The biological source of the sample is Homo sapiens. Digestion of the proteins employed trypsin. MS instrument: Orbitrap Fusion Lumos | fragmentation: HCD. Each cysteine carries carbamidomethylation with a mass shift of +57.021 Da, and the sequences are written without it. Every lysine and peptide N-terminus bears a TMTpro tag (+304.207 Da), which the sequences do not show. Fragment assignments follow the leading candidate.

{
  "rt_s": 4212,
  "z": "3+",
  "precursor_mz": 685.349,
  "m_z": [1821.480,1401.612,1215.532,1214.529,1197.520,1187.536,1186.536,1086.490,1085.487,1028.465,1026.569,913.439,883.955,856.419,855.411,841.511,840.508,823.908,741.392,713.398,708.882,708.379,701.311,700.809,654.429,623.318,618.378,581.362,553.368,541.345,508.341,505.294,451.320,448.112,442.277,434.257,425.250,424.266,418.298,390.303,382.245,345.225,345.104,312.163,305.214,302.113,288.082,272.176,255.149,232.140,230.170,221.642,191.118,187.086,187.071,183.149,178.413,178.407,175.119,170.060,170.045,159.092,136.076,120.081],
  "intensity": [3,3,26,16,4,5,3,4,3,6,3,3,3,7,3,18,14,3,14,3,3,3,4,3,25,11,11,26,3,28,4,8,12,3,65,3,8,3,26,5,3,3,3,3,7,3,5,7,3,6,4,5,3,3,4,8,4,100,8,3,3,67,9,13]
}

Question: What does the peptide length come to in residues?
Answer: Peptide length = 15 residues.

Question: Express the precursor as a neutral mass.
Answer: Using (m/z − 1.00728) × 3, the mass is 2053.025 Da.

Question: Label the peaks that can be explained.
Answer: y1+ +R at 175.119, y2+ +G at 232.140, y3+ +I at 345.225, y4+ +P at 442.277, y4++ at 221.642, y5+ +V at 541.345, y6+ +L at 654.429, y7+ +W at 840.508, y9+ +GE at 1026.569, b1+ +L at 418.298, b2+ +Y at 581.362, b3+ +C at 741.392, b4+ +N[Deamidated] at 856.419, b5+ +G at 913.439, b6+ +D at 1028.465, b7+ +G at 1085.487, b8+ +E at 1214.529, y4-H2O+ at 424.266, y4-NH3+ at 425.250, a1+ at 390.303, a2+ at 553.368, a3+ at 713.398, a8+ at 1186.536, int. GE at 187.071, int. N[Deamidated]GD at 288.082, int. N[Deamidated]GDG at 345.104, int. CN[Deamidated]GD at 448.112, Y immonium at 136.076, W immonium at 159.092, whole tag at 305.214, b7+ iso1 at 1086.490

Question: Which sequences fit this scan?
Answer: LYCN[Deamidated]GDGEWLVPIGR [0.99]

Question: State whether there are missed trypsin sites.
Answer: No site was missed.